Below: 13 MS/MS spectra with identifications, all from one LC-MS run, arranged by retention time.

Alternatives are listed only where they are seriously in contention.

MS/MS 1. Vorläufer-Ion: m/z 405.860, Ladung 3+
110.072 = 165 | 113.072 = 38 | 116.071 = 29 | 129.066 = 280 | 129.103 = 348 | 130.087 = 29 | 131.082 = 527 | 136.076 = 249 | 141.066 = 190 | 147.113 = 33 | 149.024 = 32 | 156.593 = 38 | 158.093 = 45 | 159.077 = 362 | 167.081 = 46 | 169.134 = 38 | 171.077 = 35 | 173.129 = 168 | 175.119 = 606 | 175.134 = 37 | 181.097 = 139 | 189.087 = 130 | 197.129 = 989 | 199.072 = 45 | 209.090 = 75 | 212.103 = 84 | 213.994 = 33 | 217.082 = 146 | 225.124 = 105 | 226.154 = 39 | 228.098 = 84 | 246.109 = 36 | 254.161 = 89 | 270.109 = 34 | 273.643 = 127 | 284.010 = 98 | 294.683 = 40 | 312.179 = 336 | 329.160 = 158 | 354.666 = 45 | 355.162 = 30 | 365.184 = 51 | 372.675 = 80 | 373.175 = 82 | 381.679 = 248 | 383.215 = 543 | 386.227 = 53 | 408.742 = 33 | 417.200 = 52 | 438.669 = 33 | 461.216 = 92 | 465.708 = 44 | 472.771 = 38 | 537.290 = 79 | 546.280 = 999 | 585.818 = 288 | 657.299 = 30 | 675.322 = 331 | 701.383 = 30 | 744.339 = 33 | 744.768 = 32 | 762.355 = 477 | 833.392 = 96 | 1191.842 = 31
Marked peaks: y1 +R 175.12 | y2 +H 312.18 | y2++ 156.59 | y3 +A 383.22 | y4 +Y 546.28 | y4++ 273.64 | y5 +E 675.32 | y6 +S 762.36 | y6++ 381.68 | y7 +A 833.39 | y7++ 417.20 | b2 +(pyro)-QI 225.12 | y1-NH3 158.09 | y5-H2O++ 329.16 | y6-H2O 744.34 | y6-H2O++ 372.68 | b4-H2O 365.18 | a2 197.13 | int(AS-CO) 131.08 | int(AS-H2O) 141.07 | int(AS) 159.08 | int(SE-CO) 189.09 | int(SE-H2O) 199.07 | int(SE) 217.08 | int(SAS-H2O) 228.10 | int(SAS) 246.11 | immonium H 110.07 | immonium Y 136.08
Peptide candidates:
1) (pyro)-QIASASEYAHR, 90%
Calculated mass: 1214.5680 Da
Intensity explained: 73%
Backbone bonds with an ion: 8 of 10

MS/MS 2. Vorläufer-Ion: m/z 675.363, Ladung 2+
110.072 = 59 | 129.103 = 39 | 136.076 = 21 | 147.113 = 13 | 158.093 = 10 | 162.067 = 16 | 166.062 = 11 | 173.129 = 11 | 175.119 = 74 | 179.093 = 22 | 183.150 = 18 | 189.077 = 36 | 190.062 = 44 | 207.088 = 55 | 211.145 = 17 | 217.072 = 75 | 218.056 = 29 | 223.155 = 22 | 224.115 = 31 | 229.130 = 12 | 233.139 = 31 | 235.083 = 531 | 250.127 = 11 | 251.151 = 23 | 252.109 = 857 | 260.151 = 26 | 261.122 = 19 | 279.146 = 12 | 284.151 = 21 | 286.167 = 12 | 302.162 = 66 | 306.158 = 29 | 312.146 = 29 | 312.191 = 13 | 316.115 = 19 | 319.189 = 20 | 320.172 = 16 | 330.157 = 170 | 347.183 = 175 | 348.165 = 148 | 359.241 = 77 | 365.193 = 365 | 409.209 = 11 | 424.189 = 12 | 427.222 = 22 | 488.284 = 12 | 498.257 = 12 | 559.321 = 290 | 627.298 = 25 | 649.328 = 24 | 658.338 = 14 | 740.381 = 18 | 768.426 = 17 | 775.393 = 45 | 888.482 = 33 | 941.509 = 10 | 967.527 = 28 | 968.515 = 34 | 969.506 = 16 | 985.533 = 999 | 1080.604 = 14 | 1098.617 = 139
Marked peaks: y1 +R 175.12 | y3 +LA 359.24 | y4 +E 488.28 | y5 +A 559.32 | y7 +TD 775.39 | y8 +L 888.48 | y9 +P 985.53 | y10 +L 1098.62 | b2 +NH 252.11 | b3 +L 365.19 | y1-NH3 158.09 | y2-NH3 229.13 | y9-H2O 967.53 | y9-NH3 968.52 | y10-H2O 1080.60 | b2-NH3 235.08 | b3-H2O 347.18 | b3-NH3 348.17 | a2 224.12 | int(LP-CO) 183.15 | int(LP) 211.15 | int(HL-CO) 223.16 | int(HL) 251.15 | int(PLT) 312.19 | int(DAE) 316.12 | int(PLTD) 427.22 | int(PLTDA) 498.26 | int(PLTDAE) 627.30 | immonium H 110.07
Peptide candidates:
1) NHLPLTDAELAR, 99%
Calculated mass: 1348.7099 Da
Intensity explained: 81%
Backbone bonds with an ion: 8 of 11

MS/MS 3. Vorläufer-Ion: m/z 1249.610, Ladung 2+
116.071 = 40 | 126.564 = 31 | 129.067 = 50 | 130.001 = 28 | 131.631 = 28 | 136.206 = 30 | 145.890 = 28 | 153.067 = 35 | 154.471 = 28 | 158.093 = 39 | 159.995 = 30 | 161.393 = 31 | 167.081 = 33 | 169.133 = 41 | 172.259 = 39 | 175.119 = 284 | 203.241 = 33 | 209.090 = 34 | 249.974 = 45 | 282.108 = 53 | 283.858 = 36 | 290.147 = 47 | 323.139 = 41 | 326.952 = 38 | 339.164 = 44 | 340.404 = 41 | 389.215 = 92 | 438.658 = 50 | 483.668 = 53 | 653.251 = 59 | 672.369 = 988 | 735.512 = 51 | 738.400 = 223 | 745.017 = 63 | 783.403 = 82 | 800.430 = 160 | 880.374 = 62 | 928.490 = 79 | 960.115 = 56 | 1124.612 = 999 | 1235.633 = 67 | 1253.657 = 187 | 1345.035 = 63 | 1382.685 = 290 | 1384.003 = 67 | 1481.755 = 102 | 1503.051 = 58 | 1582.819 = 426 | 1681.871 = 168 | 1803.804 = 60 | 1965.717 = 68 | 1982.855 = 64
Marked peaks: y1 +R 175.12 | y2 +D 290.15 | y3 +V 389.22 | y6 +PSV 672.37 | y7 +Q 800.43 | y8 +Q 928.49 | y10 +PV 1124.61 | y11 +E 1253.66 | y12 +E 1382.69 | y13 +V 1481.76 | y14 +T 1582.82 | y15 +V 1681.87 | b2 +GA 129.07 | y1-NH3 158.09 | y7-NH3 783.40 | y11-H2O 1235.63
Peptide candidates:
1) GAEADGSTQVTVEEPVQQPSVVDR, 99%
Calculated mass: 2497.1932 Da
Intensity explained: 69%
Backbone bonds with an ion: 13 of 23

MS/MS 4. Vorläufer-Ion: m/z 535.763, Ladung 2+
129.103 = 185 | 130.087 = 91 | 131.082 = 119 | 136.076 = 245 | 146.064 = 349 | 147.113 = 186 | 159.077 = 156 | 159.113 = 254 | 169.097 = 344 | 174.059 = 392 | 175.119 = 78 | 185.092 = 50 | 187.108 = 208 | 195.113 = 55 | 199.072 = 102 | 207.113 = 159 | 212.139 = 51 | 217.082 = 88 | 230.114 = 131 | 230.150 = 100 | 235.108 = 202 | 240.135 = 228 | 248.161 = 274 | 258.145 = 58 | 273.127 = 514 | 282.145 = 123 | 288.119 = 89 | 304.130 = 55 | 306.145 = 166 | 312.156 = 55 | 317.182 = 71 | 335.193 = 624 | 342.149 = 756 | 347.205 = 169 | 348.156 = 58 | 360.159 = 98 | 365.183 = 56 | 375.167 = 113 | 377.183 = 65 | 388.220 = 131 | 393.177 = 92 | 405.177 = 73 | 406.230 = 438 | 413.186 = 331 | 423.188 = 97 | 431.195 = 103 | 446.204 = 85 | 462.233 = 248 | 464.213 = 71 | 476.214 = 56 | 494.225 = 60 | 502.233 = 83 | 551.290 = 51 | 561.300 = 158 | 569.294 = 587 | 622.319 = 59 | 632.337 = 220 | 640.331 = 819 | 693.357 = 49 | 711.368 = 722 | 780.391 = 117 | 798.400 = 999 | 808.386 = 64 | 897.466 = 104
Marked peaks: y1 +K 147.11 | y2 +T 248.16 | y3 +S 335.19 | y4 +A 406.23 | y5 +Y 569.29 | y6 +A 640.33 | y7 +A 711.37 | y8 +S 798.40 | y9 +V 897.47 | b1 +(ac)-M 174.06 | b2 +V 273.13 | b3 +S 360.16 | b4 +A 431.20 | b5 +A 502.23 | y1-H2O 129.10 | y1-NH3 130.09 | y2-H2O 230.15 | y3-H2O 317.18 | y4-H2O 388.22 | y6-H2O 622.32 | y6-NH3++ 312.16 | y7-H2O 693.36 | y8-H2O 780.39 | b3-H2O 342.15 | b4-H2O 413.19 | a1 146.06 | int(SA-CO) 131.08 | int(SA) 159.08 | int(VS-CO) 159.11 | int(VS-H2O) 169.10 | int(VS) 187.11 | int(AY-CO) 207.11 | int(SAA) 230.11 | int(AY) 235.11 | int(VSA-H2O) 240.14 | int(VSA) 258.15 | int(AAY) 306.15 | int(AAYA) 377.18 | int(SAAY) 393.18 | int(YAST) 423.19 | immonium Y 136.08
Peptide candidates:
1) (ac)-MVSAAYASTK, 99%
Calculated mass: 1069.5114 Da
Intensity explained: 83%
Backbone bonds with an ion: 9 of 9

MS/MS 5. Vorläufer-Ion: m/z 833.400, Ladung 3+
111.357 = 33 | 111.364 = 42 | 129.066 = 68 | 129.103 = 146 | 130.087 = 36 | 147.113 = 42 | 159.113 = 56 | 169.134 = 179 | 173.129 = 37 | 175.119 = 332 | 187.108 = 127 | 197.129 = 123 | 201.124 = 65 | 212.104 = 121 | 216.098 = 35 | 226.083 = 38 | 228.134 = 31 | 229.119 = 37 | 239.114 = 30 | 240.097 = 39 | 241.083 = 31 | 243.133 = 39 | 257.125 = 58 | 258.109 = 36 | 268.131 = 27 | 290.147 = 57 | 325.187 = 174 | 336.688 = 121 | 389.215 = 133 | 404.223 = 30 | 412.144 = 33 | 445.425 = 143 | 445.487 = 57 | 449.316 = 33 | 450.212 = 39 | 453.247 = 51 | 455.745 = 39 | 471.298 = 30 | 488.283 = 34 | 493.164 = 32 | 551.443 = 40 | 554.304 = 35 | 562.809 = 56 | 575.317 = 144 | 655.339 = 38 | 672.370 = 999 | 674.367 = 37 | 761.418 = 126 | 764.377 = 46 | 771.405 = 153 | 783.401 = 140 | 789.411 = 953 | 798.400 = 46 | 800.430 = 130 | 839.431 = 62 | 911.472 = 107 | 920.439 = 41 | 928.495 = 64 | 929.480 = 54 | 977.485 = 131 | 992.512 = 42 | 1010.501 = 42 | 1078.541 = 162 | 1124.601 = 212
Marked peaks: y1 +R 175.12 | y2 +D 290.15 | y3 +V 389.22 | y4 +V 488.28 | y5 +S 575.32 | y6 +P 672.37 | y6++ 336.69 | y7 +Q 800.43 | y8 +Q 928.50 | y10 +PV 1124.60 | y10++ 562.81 | b2 +GA 129.07 | b3 +E 258.11 | y6-NH3 655.34 | y7-NH3 783.40 | y8-H2O++ 455.75 | b3-H2O 240.10 | int(SV-CO) 159.11 | int(PV-CO) 169.13 | int(VT-CO) 173.13 | int(SV) 187.11 | int(PV) 197.13 | int(VT) 201.12 | int(QV) 228.13 | int(VE) 229.12 | int(QQ) 257.13 | int(PVQ) 325.19 | int(PVQQ) 453.25
Peptide candidates:
1) GAEADGSTQVTVEEPVQQPSVVDR, 90%
Calculated mass: 2497.1932 Da
Intensity explained: 54%
Backbone bonds with an ion: 11 of 23

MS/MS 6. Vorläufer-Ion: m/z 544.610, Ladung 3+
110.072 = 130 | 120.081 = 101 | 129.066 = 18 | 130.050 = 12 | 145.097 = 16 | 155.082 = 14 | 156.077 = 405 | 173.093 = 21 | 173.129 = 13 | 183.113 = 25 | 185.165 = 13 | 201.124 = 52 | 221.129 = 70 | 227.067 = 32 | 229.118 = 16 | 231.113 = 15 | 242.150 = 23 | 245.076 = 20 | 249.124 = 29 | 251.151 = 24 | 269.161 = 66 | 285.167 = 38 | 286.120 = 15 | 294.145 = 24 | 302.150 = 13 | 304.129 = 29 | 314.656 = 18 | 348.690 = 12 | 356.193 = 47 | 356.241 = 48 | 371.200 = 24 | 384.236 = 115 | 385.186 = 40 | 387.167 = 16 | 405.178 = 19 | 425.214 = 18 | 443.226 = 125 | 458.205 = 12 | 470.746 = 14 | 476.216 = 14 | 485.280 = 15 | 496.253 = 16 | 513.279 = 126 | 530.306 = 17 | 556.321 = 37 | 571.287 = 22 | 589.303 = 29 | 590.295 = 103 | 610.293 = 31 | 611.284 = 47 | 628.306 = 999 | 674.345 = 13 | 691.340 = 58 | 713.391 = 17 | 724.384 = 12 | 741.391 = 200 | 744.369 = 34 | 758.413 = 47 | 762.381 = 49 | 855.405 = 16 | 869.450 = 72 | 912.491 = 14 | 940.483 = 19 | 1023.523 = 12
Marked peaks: y1 +H 156.08 | y2 +I 269.16 | y3 +S 356.19 | y4 +S 443.23 | y5 +F 590.30 | y6 +T 691.34 | y7 +A 762.38 | b2 +RQ 285.17 | b3 +V 384.24 | b4 +E 513.28 | b5 +D 628.31 | b5++ 314.66 | b6 +L 741.39 | b6++ 371.20 | b7 +Q 869.45 | b8 +A 940.48 | b8++ 470.75 | y2-H2O 251.15 | y4-H2O 425.21 | y7-H2O 744.37 | b4-NH3 496.25 | b5-H2O 610.29 | b5-NH3 611.28 | b9-H2O 1023.52 | a3 356.24 | a4 485.28 | a6 713.39 | a8 912.49 | int(AT-CO) 145.10 | int(AT-H2O) 155.08 | int(AT) 173.09 | int(SI-CO) 173.13 | int(SI-H2O) 183.11 | int(SI) 201.12 | int(TF-CO) 221.13 | int(ED-H2O) 227.07 | int(VE) 229.12 | int(TF-H2O) 231.11 | int(LQ) 242.15 | int(ED) 245.08 | int(TF) 249.12 | immonium H 110.07 | immonium F 120.08
Peptide candidates:
1) RQVEDLQATFSSIH picked at isotope +1, 90%
Calculated mass: 1629.8111 Da
Intensity explained: 89%
Backbone bonds with an ion: 12 of 13

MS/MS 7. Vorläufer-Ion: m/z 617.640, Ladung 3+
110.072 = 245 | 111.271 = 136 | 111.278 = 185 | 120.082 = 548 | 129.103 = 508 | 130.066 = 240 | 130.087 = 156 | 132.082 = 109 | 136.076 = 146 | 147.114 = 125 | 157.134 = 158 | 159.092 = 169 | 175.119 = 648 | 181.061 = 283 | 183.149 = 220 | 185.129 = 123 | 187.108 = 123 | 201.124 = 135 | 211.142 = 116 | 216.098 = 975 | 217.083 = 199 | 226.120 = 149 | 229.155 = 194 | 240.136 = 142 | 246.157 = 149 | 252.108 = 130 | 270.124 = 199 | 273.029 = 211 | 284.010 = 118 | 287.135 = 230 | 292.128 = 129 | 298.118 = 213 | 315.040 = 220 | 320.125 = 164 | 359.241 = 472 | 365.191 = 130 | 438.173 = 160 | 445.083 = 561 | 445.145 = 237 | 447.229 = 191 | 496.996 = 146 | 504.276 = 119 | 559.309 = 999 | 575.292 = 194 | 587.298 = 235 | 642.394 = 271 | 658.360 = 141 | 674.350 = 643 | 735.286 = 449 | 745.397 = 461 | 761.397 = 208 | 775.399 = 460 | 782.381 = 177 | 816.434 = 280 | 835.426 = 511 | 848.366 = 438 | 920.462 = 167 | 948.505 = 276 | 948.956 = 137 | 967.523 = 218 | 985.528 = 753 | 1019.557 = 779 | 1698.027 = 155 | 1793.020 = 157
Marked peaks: y1 +R 175.12 | y2 +A 246.16 | y3 +L 359.24 | y6 +DAE 674.35 | y7 +T 775.40 | y9 +PL 985.53 | y9-H2O 967.52 | b2-H2O 298.12 | b6-H2O 735.29 | b7-H2O 848.37 | int(ADNH) 438.17 | immonium H 110.07 | immonium W 159.09
Peptide candidates:
1) EWADNHLPLTDAELAR, 90%
Calculated mass: 1849.8959 Da
Intensity explained: 28%
Backbone bonds with an ion: 6 of 15

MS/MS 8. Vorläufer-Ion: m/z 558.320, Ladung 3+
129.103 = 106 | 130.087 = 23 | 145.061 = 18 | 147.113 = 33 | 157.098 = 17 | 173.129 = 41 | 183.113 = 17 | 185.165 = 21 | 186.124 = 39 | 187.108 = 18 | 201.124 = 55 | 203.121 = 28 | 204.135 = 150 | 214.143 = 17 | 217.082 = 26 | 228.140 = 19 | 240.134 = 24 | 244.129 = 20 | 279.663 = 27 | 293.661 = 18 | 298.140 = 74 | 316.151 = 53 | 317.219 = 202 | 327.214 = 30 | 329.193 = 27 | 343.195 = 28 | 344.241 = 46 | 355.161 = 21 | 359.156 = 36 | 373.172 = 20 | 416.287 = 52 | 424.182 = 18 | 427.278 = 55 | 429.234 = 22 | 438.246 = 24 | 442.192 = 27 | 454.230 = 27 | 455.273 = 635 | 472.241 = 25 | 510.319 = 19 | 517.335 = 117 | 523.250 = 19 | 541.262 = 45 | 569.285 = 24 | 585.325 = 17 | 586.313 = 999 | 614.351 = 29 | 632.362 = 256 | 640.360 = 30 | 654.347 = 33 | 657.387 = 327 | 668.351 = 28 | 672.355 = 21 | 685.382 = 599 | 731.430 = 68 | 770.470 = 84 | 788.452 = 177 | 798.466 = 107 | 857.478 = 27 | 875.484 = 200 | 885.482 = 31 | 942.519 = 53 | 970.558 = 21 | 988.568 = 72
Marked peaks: y1 +K 147.11 | y2 +G 204.14 | y3 +L 317.22 | y4 +V 416.29 | y5 +T 517.34 | y6 +D 632.36 | y7 +V 731.43 | y8 +G 788.45 | y9 +S 875.48 | y9++ 438.25 | y10 +L 988.57 | b3 +RLG 327.21 | b4 +Q 455.27 | b4++ 228.14 | b5 +M 586.31 | b5++ 293.66 | b6 +V 685.38 | b6++ 343.20 | b7 +L 798.47 | b9 +SG 942.52 | y1-H2O 129.10 | y1-NH3 130.09 | y2-H2O 186.12 | y2-NH3 187.11 | y6-H2O 614.35 | y9-H2O 857.48 | y10-H2O 970.56 | b5-NH3 569.29 | b6-NH3 668.35 | a4 427.28 | a6 657.39 | a7 770.47 | int(SG) 145.06 | int(GV) 157.10 | int(LS-CO) 173.13 | int(LS-H2O) 183.11 | int(LS) 201.12 | int(DT) 217.08 | int(SGV) 244.13 | int(VDT-H2O) 298.14 | int(VDT) 316.15 | int(SGVD) 359.16 | int(GVDT) 373.17 | int(DTVL) 429.23
Peptide candidates:
1) RLGQMVLSGVDTVLGK, 99%
Calculated mass: 1671.9342 Da
Intensity explained: 91%
Backbone bonds with an ion: 13 of 15

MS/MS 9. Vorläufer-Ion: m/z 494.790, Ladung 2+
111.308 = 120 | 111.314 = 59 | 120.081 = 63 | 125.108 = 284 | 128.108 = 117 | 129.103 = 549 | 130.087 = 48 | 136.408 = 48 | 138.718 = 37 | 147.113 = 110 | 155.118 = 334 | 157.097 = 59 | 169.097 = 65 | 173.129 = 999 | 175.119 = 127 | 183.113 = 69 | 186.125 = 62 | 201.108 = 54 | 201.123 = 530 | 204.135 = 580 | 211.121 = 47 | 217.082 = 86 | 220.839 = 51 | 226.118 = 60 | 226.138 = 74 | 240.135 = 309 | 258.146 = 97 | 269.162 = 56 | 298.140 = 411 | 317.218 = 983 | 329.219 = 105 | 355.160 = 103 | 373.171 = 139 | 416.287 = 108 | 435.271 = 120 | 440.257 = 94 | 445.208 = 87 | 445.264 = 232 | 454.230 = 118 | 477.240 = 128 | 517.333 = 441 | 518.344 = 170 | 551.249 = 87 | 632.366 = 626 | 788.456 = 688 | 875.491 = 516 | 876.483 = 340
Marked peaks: y1 +K 147.11 | y2 +G 204.14 | y3 +L 317.22 | y4 +V 416.29 | y5 +T 517.33 | y6 +D 632.37 | y8 +GV 788.46 | y9 +S 875.49 | b2 +LS 201.12 | b3 +G 258.15 | y1-H2O 129.10 | y1-NH3 130.09 | y2-H2O 186.13 | b2-H2O 183.11 | b3-H2O 240.14 | b5-H2O 454.23 | a2 173.13 | int(GV) 157.10 | int(DT) 217.08 | int(GVDT) 373.17
Peptide candidates:
1) LSGVDTVLGK, 99%
Calculated mass: 987.5601 Da
Intensity explained: 67%
Backbone bonds with an ion: 9 of 9

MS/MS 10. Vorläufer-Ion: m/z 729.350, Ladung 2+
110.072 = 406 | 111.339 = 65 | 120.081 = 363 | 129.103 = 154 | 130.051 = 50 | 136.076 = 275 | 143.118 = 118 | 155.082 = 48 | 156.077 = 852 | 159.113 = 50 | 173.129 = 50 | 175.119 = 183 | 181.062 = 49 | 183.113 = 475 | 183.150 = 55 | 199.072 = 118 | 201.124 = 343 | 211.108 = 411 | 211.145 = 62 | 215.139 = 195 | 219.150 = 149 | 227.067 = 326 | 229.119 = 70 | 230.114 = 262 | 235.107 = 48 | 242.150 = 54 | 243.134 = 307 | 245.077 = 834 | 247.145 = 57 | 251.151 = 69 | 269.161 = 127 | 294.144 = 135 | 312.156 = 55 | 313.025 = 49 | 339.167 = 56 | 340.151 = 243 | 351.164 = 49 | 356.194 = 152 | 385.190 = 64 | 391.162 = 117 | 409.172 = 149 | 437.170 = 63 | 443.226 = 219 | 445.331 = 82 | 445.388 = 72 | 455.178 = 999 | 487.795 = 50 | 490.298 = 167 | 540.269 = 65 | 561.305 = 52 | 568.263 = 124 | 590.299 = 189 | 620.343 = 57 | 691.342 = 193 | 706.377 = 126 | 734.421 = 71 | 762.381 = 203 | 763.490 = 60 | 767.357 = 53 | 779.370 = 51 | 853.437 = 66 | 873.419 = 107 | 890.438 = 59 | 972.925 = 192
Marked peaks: y1 +H 156.08 | y2 +I 269.16 | y3 +S 356.19 | y4 +S 443.23 | y5 +F 590.30 | y6 +T 691.34 | y7 +A 762.38 | y8 +Q 890.44 | b2 +(pyro)-QV 211.11 | b3 +E 340.15 | b4 +D 455.18 | b5 +L 568.26 | b7 +QA 767.36 | y2-H2O 251.15 | y8-NH3 873.42 | b4-H2O 437.17 | a2 183.11 | a3 312.16 | a5 540.27 | int(SI-CO) 173.13 | int(SI) 201.12 | int(ED-H2O) 227.07 | int(VE) 229.12 | int(FS) 235.11 | int(LQ) 242.15 | int(ED) 245.08 | immonium H 110.07 | immonium F 120.08
Peptide candidates:
1) (pyro)-QVEDLQATFSSIH, 99%
Calculated mass: 1456.6834 Da
Intensity explained: 65%
Backbone bonds with an ion: 11 of 12

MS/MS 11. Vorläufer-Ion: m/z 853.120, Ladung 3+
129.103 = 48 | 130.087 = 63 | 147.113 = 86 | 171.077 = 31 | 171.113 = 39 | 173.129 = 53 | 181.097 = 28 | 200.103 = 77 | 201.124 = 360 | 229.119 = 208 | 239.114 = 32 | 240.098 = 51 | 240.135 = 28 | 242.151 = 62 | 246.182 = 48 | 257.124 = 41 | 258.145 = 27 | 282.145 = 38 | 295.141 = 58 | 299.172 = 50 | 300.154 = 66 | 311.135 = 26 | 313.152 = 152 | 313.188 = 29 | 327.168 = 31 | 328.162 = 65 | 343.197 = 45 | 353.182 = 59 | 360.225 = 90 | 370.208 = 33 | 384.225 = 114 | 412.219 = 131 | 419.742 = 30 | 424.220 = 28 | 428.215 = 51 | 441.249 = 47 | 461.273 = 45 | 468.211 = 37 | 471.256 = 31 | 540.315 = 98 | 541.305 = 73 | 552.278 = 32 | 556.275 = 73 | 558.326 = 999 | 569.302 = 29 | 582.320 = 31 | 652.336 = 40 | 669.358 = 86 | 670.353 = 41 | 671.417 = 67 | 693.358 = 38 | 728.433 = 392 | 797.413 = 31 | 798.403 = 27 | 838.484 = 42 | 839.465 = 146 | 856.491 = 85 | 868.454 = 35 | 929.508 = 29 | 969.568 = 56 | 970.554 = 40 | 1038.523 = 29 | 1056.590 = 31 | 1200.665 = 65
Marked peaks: y1 +K 147.11 | y2 +V 246.18 | y3 +N 360.23 | y4 +T 461.27 | y5 +P 558.33 | y6 +L 671.42 | y7 +G 728.43 | y8 +Q 856.49 | y9 +I 969.57 | y12 +GSS 1200.67 | y1-H2O 129.10 | y1-NH3 130.09 | y3-NH3 343.20 | y5-H2O 540.32 | y5-NH3 541.31 | y8-H2O 838.48 | y8-NH3 839.47 | y8-H2O++ 419.74 | int(LG) 171.11 | int(SL-CO) 173.13 | int(AQ) 200.10 | int(SL) 201.12 | int(SLG-H2O) 240.14 | int(QL) 242.15 | int(QQ) 257.12 | int(SLG) 258.15 | int(PTN-H2O) 295.14 | int(IQG) 299.17 | int(PTN) 313.15 | int(LQA) 313.19 | int(AQQ) 328.16 | int(QQL) 370.21 | int(PTNV) 412.22 | int(AQQL) 441.25
Peptide candidates:
1) (ac)-IAQQLQATC(cam)TSLGSSIQGLPTNVK, 90%
Calculated mass: 2556.3218 Da
Intensity explained: 72%
Backbone bonds with an ion: 10 of 23

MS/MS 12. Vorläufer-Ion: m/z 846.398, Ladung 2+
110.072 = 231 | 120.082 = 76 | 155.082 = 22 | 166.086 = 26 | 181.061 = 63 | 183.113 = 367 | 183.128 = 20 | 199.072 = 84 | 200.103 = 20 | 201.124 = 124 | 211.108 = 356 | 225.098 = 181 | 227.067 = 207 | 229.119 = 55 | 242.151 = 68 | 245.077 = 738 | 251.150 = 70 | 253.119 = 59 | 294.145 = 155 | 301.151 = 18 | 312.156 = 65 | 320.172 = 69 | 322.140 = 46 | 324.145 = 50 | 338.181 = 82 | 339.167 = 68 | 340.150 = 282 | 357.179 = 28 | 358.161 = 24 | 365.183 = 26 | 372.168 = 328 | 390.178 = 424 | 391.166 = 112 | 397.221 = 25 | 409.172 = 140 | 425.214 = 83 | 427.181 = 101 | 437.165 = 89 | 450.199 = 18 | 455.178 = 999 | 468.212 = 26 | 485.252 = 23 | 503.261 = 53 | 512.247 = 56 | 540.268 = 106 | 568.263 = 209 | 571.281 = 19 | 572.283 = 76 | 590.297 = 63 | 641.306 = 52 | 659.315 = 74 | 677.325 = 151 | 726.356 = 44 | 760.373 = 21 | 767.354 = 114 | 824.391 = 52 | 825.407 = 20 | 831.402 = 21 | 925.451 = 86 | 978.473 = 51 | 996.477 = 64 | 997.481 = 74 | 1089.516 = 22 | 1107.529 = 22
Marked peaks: y1 +F 166.09 | y2 +S 253.12 | y3 +H 390.18 | y4 +I 503.26 | y5 +S 590.30 | y6 +S 677.33 | y7 +F 824.39 | y8 +T 925.45 | y9 +A 996.48 | b2 +(pyro)-QV 211.11 | b3 +E 340.15 | b4 +D 455.18 | b5 +L 568.26 | b7 +QA 767.35 | y3-H2O 372.17 | y4-H2O 485.25 | y5-H2O 572.28 | y6-H2O 659.32 | y9-H2O 978.47 | b3-H2O 322.14 | b4-H2O 437.17 | a2 183.11 | a3 312.16 | a4 427.18 | a5 540.27 | int(QA) 200.10 | int(SI) 201.12 | int(HS) 225.10 | int(ED-H2O) 227.07 | int(VE) 229.12 | int(LQ) 242.15 | int(ED) 245.08 | int(IH) 251.15 | int(QAT) 301.15 | int(SIH-H2O) 320.17 | int(SIH) 338.18 | int(DLQ) 357.18 | int(EDL) 358.16 | int(SSIH) 425.21 | immonium H 110.07 | immonium F 120.08 | y9 M+1 997.48
Peptide candidates:
1) (pyro)-QVEDLQATFSSIHSF, 99%
Calculated mass: 1690.7839 Da
Intensity explained: 86%
Backbone bonds with an ion: 13 of 14

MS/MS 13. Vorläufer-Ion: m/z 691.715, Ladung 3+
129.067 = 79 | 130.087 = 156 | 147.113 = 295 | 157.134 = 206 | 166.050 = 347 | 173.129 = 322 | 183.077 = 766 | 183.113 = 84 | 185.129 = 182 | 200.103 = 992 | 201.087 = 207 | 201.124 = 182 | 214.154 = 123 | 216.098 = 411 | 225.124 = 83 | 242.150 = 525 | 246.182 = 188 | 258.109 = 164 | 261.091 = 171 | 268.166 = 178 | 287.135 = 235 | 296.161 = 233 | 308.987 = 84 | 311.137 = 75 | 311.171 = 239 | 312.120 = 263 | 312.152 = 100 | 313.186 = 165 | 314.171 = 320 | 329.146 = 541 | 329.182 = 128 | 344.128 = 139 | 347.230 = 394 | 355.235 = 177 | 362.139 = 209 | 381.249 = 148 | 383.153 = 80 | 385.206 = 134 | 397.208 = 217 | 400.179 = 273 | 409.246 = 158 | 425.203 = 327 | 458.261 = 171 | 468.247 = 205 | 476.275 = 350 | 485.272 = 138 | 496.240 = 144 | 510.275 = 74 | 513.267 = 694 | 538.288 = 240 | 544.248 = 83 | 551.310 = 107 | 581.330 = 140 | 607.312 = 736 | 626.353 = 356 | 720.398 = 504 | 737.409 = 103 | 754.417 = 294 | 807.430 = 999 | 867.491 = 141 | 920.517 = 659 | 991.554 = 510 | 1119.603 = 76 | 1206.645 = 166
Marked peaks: y1 +K 147.11 | y2 +V 246.18 | y3 +T 347.23 | y4 +E 476.28 | y5 +M 607.31 | y6 +L 720.40 | y7 +S 807.43 | y8 +L 920.52 | y1-NH3 130.09 | y4-H2O 458.26 | int(EAL-H2O) 296.16 | int(QLS-H2O) 311.17 | int(EAL) 314.17 | int(QLS) 329.18 | int(MET-H2O) 344.13 | int(LLQ) 355.24 | int(MET) 362.14
Peptide candidates:
1) (carb)-QEALLQLSQVLSLMETVK, 90%
Calculated mass: 2072.1187 Da
Intensity explained: 34%
Backbone bonds with an ion: 8 of 17

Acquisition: Sample source (organism): Homo sapiens. Precursors were fragmented using HCD.